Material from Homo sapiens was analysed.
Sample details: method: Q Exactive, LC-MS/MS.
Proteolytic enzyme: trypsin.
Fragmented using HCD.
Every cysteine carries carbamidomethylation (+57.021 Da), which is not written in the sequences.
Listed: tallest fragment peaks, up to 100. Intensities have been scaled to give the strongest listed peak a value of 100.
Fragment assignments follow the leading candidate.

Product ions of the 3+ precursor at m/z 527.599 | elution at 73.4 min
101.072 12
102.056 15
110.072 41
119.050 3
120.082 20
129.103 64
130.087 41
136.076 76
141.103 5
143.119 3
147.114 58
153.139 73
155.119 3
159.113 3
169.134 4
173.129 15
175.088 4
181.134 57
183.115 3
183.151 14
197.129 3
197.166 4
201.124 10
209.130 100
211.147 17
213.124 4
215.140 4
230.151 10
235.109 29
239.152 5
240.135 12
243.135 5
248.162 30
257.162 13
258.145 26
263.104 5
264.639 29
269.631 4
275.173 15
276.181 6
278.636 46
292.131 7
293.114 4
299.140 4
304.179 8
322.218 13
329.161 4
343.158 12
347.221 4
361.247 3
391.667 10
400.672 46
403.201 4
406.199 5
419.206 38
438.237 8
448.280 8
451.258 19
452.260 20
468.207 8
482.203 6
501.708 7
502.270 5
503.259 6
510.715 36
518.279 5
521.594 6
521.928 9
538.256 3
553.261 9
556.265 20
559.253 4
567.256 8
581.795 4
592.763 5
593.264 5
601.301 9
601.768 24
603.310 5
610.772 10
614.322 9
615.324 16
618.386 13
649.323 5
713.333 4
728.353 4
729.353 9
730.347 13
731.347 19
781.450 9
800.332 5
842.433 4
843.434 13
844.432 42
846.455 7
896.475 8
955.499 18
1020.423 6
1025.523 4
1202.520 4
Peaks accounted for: 147.114 (y1), 248.162 (y2), 361.247 (y3), 448.280 (y4), 618.386 (y6), 781.450 (y7), 896.475 (y8), 1025.523 (y9), 581.795 (y10++), 304.179 (b2), 419.206 (b3), 556.265 (b4), 278.636 (b4++), 343.158 (b5++), 800.332 (b6), 400.672 (b6++), 482.203 (b7++), 1020.423 (b8), 510.715 (b8++), 567.256 (b9++), 610.772 (b10++), 129.103 (y1-H2O), 130.087 (y1-NH3), 230.151 (y2-H2O), 538.256 (b4-H2O), 269.631 (b4-H2O++), 391.667 (b6-H2O++), 501.708 (b8-H2O++), 1202.520 (b10-H2O), 601.768 (b10-H2O++), 276.181 (a2), 521.594 (precursor-H2O+++), 173.129 (internal LS-CO), 183.115 (internal LS-H2O), 197.129 (internal IT-H2O), 201.124 (internal LS), 215.140 (internal IT), 235.109 (internal FN(deam)-CO), 240.135 (internal GLS-H2O), 258.145 (internal GLS), 263.104 (internal FN(deam)), 102.056 (Imm-E), 110.072 (Imm-H), 120.082 (Imm-F), 136.076 (Imm-Y), 521.928 (precursor-H2O+++ 13C)
First choice: RFN(deam)HEDYGLSITK
Reliability: 99%
Next best: none close
Molecular formula: C70H105N19O23; Monoisotopic mass: 1579.7631 Da; Matched intensity: 55%; Bond coverage: 11 of 12; Protein match: Dimethylaniline monooxygenase [N-oxide-forming] 4 (FMO4, P31512); Location: 263-275; Neutral mass: 1579.775 Da; Stretches of unproven order: R1-F2